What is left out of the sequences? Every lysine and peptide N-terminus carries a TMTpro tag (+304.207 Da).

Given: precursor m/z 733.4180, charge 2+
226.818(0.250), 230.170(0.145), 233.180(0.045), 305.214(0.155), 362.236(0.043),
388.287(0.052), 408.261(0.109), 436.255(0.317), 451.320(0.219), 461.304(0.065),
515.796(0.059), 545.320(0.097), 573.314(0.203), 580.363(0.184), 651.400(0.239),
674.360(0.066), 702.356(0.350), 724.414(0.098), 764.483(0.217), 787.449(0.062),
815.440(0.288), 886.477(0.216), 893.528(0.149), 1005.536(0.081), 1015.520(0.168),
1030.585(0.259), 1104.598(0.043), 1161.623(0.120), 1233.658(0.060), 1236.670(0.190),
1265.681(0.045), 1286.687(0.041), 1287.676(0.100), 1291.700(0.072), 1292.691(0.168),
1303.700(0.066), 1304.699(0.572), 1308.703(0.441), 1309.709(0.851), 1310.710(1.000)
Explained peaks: y1 +K at 451.32; y2 +E at 580.36; y3 +A at 651.40; y4 +L at 764.48; y5 +E at 893.53; y6 +H at 1030.59; y6^2+ at 515.80; b1 +M at 436.26; b2 +H at 573.31; b3 +E at 702.36; b4 +L at 815.44; b5 +A at 886.48; b6 +E at 1015.52; a1 at 408.26; a2 at 545.32; a3 at 674.36; a4 at 787.45; parent-H2O^2+ at 724.41; whole tag at 305.21
Peptide matches:
1. MHELAEK (0.99)
Chemical formula: C52[13C]14H110N12[15N]4O18S; Matched intensity: 44%; Neutral mass: 1464.821 Da; Order not fixed by the main ion series: none

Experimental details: The digestion used trypsin. Data were collected on Orbitrap Fusion Lumos.